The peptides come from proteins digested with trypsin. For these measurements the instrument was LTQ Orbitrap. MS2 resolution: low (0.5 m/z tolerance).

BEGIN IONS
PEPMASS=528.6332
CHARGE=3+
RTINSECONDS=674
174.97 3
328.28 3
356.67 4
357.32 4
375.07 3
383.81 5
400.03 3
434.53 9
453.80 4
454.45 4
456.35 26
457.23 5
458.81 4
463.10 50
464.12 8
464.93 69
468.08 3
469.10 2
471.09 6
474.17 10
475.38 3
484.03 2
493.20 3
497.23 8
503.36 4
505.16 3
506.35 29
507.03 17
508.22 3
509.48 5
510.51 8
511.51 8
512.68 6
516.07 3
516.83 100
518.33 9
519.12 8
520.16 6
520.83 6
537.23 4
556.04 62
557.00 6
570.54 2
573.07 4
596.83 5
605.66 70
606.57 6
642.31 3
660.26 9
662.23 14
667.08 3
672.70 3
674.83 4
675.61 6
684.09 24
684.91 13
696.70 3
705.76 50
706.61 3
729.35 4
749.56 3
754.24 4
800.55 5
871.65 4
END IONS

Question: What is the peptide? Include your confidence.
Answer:
#1 SSSIVVSGTPIQRPR, probability 0.99

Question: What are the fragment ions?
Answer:
434.53: y7²⁺
463.10: y8²⁺
506.35: y9²⁺
605.66: y11²⁺
662.23: y12²⁺
375.07: b4
474.17: b5
660.26: b7
497.23: y9-H2O²⁺
556.04: y10²⁺ or y4
705.76: y13²⁺ or b14²⁺

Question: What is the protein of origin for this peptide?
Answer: Fumarylacetoacetase (LEL_02875, A0A168IL34, Akanthomyces lecanii), residues 169 to 183.